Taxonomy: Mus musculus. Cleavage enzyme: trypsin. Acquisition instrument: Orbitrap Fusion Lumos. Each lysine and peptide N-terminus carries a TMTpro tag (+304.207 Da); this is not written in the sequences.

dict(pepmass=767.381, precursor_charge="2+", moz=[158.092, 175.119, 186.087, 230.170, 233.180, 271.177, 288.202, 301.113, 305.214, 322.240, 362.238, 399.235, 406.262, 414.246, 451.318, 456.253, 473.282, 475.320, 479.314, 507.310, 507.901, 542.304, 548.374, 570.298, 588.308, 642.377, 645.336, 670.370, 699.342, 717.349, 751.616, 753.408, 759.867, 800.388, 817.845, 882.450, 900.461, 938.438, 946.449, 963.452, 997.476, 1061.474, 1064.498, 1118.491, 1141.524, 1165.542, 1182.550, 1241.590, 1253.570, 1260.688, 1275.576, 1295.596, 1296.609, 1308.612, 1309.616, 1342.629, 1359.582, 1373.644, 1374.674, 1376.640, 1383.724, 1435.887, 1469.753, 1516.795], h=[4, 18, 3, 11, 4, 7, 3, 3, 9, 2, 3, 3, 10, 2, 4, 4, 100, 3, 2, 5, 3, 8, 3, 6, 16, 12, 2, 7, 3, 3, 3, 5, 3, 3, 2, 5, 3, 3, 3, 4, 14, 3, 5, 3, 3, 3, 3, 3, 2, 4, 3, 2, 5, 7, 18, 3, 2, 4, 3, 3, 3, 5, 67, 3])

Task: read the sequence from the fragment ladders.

In neutral form, the 2+ precursor at m/z 767.381 has a mass of 1532.747 Da.

Beginning at water plus a proton (19.018), read the y ions from the C-terminus:
y1 175.119: +156.101 = R
y2 288.202: +113.083 = L/I
y4 473.282: +185.080 = perhaps A + N, or G + Q (order unknown)
y5 588.308: +115.026 = D
y6 717.349: +129.041 = E
Spacing between the final y ion and MH+: 816.41 = an open gap

Starting from a proton (1.007), the b series reads from the N-terminus:
b1 406.262: +405.255 = T with the terminal +304.21
b2 507.310: +101.048 = T
b3 670.370: +163.060 = Y
b5 946.449: +276.079 = perhaps E + M(+15.99) (order unknown)
b6 1061.474: +115.025 = D
b7 1118.491: +57.017 = G
Step from the final b ion to the whole peptide (MH+ - H2O): 397.25 = an open gap

Joining the ladders at b 670.370 and y 717.349: 147.04 = M(+15.99)
Joining the ladders at b 1118.491 and y 288.202: 128.07 = Q

With a calculated mass of 1532.747 Da, TTYM[+15.9949]EDGQIR is the matched peptide. Caveat: nothing in these steps tells L from I.

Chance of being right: 99%
Annotated peaks:
m/z 473.282: y4
m/z 175.119: y1
m/z 588.308: y5
m/z 997.476: b6-CH4SO
m/z 642.377: a3
m/z 406.262: b1
m/z 305.214: cleaved tag
m/z 670.370: b3
m/z 271.177: y2-NH3
m/z 570.298: y5-H2O
m/z 753.408: b4-CH4SO
m/z 507.310: b2
m/z 1064.498: y9-CH4SO
m/z 882.450: b5-CH4SO
m/z 158.092: y1-NH3
m/z 456.253: y4-NH3
m/z 963.452: y8-CH4SO
m/z 301.113: internal DGQ
m/z 800.388: y7-CH4SO
m/z 1061.474: b6
m/z 186.087: internal GQ
m/z 699.342: y6-H2O
m/z 1182.550: b8-CH4SO
m/z 399.235: y3-NH3
m/z 717.349: y6
m/z 288.202: y2
m/z 946.449: b5
m/z 1118.491: b7
m/z 479.314: a2